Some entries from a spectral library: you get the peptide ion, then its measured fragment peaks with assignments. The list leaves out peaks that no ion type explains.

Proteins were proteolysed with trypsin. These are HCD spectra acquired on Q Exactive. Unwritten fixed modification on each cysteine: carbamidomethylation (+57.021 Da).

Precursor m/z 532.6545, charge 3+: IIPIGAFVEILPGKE
120.08 [78] [immonium F]
130.05 [12] [y1-H2O]
143.12 [13] [internal IG-CO]
148.06 [18] [y1]
155.08 [32] [internal PG]
171.11 [18] [internal IG]
183.15 [242] [internal IP-CO]
186.12 [121] [internal GK]
199.18 [516] [a2]
201.12 [28] [internal VE-CO]
211.14 [85] [internal IP]
215.14 [29] [internal EI-CO]
215.62 [61] [y4++]
227.18 [183] [b2]
229.12 [34] [internal VE]
243.13 [23] [internal EI]
247.14 [12] [internal FV]
259.13 [14] [y2-NH3]
268.17 [77] [internal PIG]
272.16 [55] [y5++]
276.13 [16] [internal GAF]
276.16 [104] [y2]
283.18 [280] [internal PGK]
333.18 [103] [y3]
339.20 [115] [internal PIGA]
375.20 [33] [internal GAFV]
376.19 [16] [internal FVE]
396.26 [37] [internal LPGK]
412.22 [37] [y4-H2O]
430.23 [999] [y4]
486.27 [177] [internal PIGAF]
489.27 [20] [internal FVEI]
543.31 [255] [y5]
565.38 [33] [b6]
585.34 [124] [internal PIGAFV]
656.40 [61] [y6]
685.39 [30] [y13++]
712.44 [38] [b7]
767.43 [17] [y7-H2O]
785.44 [74] [y7]
884.51 [30] [y8]
940.55 [54] [b9]
1031.58 [29] [y9]
1159.64 [66] [y11]
Reliability: 0.99

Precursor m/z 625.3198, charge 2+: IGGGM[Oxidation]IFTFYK
120.08 [652] [immonium F]
129.10 [288] [y1-H2O]
130.09 [204] [y1-NH3]
136.08 [267] [immonium Y]
143.12 [236] [a2]
147.11 [404] [y1]
171.11 [581] [b2]
172.07 [48] [internal GGG]
205.06 [91] [internal GM[Oxidation]]
228.13 [153] [b3]
249.12 [48] [internal FT]
262.09 [169] [internal GGM[Oxidation]]
285.16 [64] [b4]
292.17 [64] [y2-H2O]
310.18 [485] [y2]
319.11 [250] [internal GGGM[Oxidation]]
362.21 [27] [internal IFT]
368.19 [208] [b5-CH4SO]
404.20 [165] [a5]
432.19 [172] [b5]
451.25 [63] [y7-CH4SO++]
457.24 [331] [y3]
481.28 [64] [b6-CH4SO]
483.25 [59] [y7++]
508.27 [185] [y9-CH4SO++]
531.26 [52] [y9-H2O++]
536.78 [189] [y10-CH4SO++]
540.27 [60] [y9++]
558.29 [455] [y4]
568.77 [92] [y10++]
593.32 [76] [prec-CH4SO++]
616.31 [50] [prec-H2O++]
705.36 [809] [y5]
818.44 [603] [y6]
901.49 [94] [y7-CH4SO]
965.49 [96] [y7]
1015.52 [249] [y9-CH4SO]
1022.51 [92] [y8]
1072.54 [737] [y10-CH4SO]
1079.53 [361] [y9]
1136.55 [999] [y10]
Reliability: 0.99